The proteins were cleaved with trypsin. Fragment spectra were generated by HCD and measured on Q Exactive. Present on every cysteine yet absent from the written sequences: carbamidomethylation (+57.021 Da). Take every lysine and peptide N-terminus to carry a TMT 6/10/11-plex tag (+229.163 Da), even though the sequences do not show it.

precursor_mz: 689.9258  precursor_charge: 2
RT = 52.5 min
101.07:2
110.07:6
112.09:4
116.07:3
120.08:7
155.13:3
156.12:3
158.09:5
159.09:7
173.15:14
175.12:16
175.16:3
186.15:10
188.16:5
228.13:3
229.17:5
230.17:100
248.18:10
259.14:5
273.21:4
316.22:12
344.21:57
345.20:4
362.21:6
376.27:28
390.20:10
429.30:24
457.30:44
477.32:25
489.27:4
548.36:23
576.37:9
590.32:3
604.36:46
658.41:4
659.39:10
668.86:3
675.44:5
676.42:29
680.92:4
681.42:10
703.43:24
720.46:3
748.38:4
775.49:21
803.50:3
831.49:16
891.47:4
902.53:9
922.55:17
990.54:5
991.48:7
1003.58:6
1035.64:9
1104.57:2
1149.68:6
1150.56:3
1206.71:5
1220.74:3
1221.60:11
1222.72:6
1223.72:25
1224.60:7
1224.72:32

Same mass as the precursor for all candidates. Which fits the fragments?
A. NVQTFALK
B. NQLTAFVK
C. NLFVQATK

C: NLFVQATK. Compare the matched b and y ions: 4 for A, 4 for B and 14 for C.

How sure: 0.99
Fragment assignments:
imm. Q 101.07
imm. F 120.08
internal-VQ 228.13
tag ion 230.17
a(1) 316.22
b(1) 344.21
y(1) 376.27
a(2) 429.30
b(2) 457.30
y(2) 477.32
y(3) 548.36
a(3) 576.37
b(3) 604.36
y(4)-H2O 658.41
y(4)-NH3 659.39
a(4) 675.44
y(4) 676.42
precursor-H2O++ 680.92
precursor-NH3++ 681.42
b(4) 703.43
y(5) 775.49
a(5) 803.50
b(5) 831.49
b(6) 902.53
y(6) 922.55
b(7) 1003.58
y(7) 1035.64
Further peaks fit a co-eluting peptide: CVTTGWGLTR [z=2] - y(1) 175.12, b(2) 489.27, b(3) 590.32, b(5) 748.38, y(8) 891.47, y(9) 990.54, b(8) 1104.57